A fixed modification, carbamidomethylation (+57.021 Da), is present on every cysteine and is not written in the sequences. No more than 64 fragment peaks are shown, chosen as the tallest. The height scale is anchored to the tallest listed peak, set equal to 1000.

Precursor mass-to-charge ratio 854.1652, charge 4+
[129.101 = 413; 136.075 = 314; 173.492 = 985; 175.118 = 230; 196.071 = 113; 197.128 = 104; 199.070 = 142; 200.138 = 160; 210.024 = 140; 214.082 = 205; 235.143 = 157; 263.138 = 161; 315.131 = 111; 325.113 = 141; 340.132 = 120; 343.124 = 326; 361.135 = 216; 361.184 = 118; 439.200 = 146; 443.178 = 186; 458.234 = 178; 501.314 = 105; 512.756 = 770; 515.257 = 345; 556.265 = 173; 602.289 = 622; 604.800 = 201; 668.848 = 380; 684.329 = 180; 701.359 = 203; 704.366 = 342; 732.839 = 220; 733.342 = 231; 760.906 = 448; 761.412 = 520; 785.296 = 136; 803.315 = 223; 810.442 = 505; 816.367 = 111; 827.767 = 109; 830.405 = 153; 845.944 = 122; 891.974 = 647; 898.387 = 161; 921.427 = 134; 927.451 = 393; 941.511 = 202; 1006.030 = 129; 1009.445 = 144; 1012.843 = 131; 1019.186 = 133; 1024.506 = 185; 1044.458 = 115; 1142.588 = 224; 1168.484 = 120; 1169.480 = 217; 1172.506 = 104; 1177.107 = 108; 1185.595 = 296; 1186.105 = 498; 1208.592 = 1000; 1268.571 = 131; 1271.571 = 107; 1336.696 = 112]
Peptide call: GSSEPDTEIQSGGGTEVYVLAKPSPPEVSGPADR, 99%
Modifications: none; Molecular formula: C145H229N39O56; Error: +1.4 ppm; Intensity explained: 70%; Bonds covered: 21 of 33; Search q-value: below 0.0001; Neutral mass: 3412.632 Da
Peaks accounted for: 136.075 imm Y | 175.118 y1 | 200.138 int AK | 214.082 b3-H2O | 235.143 int VY-CO | 263.138 int VY | 343.124 b4-H2O | 361.135 b4 | 361.184 y3 | 443.178 int EPDT | 458.234 y4 | 512.756 y10 2+ | 515.257 y5 | 556.265 y11 2+ | 602.289 y6 | 604.800 y12 2+ | 668.848 y13 2+ | 684.329 y7-NH3 | 701.359 y7 | 704.366 y14 2+ | 760.906 y15 2+ | 761.412 y15 2+ M+1 | 785.296 b8-H2O | 803.315 b8 | 810.442 y16 2+ | 830.405 y8 | 891.974 y17 2+ | 898.387 b9-H2O | 927.451 y9 | 941.511 y18 2+ | 1006.030 y19 2+ | 1024.506 y10 | 1044.458 b10 | 1185.595 y24 2+ | 1186.105 y24 2+ M+1 | 1208.592 y12 | 1336.696 y13

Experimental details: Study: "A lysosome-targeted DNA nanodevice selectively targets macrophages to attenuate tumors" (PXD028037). The sample material stems from Mus musculus. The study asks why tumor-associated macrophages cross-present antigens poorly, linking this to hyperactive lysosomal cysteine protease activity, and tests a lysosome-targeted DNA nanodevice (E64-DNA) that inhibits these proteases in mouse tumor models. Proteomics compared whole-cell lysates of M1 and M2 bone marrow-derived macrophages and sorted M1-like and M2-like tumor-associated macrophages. Proteins were cut into peptides with trypsin. How were the spectra acquired? On Orbitrap Fusion Lumos, using HCD.